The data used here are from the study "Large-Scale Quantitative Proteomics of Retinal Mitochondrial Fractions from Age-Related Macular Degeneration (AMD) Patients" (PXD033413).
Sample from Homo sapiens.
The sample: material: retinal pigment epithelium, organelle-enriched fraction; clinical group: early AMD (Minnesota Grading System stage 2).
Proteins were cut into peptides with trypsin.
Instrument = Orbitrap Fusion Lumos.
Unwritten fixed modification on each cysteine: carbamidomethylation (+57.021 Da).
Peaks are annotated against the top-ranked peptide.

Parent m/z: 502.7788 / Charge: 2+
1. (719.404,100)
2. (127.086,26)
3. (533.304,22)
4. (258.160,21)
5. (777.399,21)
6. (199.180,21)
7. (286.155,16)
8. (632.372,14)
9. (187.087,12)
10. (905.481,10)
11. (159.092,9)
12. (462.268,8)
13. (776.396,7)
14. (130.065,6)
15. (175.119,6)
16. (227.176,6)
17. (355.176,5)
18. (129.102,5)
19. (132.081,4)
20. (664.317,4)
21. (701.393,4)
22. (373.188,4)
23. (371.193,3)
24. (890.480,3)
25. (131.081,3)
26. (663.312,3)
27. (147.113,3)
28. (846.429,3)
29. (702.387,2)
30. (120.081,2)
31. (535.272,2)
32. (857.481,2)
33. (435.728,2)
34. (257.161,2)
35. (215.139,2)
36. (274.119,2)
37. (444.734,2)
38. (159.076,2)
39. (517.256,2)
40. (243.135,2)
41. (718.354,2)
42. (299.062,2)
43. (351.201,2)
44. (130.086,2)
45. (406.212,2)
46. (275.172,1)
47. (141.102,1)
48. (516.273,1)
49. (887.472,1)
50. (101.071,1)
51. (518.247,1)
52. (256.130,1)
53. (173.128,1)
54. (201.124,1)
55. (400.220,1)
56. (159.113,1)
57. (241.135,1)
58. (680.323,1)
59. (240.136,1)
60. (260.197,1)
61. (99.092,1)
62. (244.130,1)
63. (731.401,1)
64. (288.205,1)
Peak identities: [(175.119, "y1"), (462.268, "y4"), (533.304, "y5"), (632.372, "y6"), (719.404, "y7"), (905.481, "y8"), (286.155, "b2"), (373.188, "b3"), (257.161, "y2-NH3"), (516.273, "y5-NH3"), (701.393, "y7-H2O"), (351.201, "y7-H2O++"), (887.472, "y8-H2O"), (444.734, "y8-NH3++"), (355.176, "b3-H2O"), (258.160, "a2"), (131.081, "AS-CO internal"), (159.076, "AS internal"), (173.128, "TV-CO internal"), (201.124, "TV internal"), (274.119, "WS internal"), (159.092, "immonium W")]
Sequence: VWSVASTVR - secure, 99%
Mods: none; Precursor error: -2.0 ppm; Explained intensity: 58%; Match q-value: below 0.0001; Source protein: Cell adhesion molecule 4 (CADM4, Q8NFZ8); Residues: 177-185